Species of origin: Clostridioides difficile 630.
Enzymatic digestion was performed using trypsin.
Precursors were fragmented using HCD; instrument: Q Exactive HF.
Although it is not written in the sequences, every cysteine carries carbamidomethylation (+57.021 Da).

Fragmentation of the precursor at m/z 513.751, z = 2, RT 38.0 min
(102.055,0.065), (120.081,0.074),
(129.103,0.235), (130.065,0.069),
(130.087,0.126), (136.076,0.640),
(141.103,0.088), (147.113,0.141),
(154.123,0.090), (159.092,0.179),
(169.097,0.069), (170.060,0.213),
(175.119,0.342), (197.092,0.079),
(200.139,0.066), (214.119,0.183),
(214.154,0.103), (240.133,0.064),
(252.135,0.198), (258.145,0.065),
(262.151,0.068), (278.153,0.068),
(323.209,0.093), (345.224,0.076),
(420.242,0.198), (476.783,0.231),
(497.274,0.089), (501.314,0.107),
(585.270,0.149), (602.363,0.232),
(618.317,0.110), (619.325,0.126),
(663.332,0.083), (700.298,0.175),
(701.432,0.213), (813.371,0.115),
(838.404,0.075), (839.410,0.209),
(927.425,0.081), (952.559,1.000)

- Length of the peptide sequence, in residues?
  A total of 9 residues.

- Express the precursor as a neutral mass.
  Mass (neutral) 1025.487 Da, computed as (m/z − 1.00728) × 2.

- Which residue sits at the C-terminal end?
  The residue is lysine (K).

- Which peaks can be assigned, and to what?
  y1 (147.113) | y2 (278.153) | y5 (585.270) | y6 (700.298) | y8 (927.425) | b2 (214.119) | y1-H2O (129.103) | y1-NH3 (130.087) | b2-NH3 (197.092) | Imm-Y (136.076)

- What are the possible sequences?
  VNIN(+0.98)GSYMK
Reliability: secure, 99%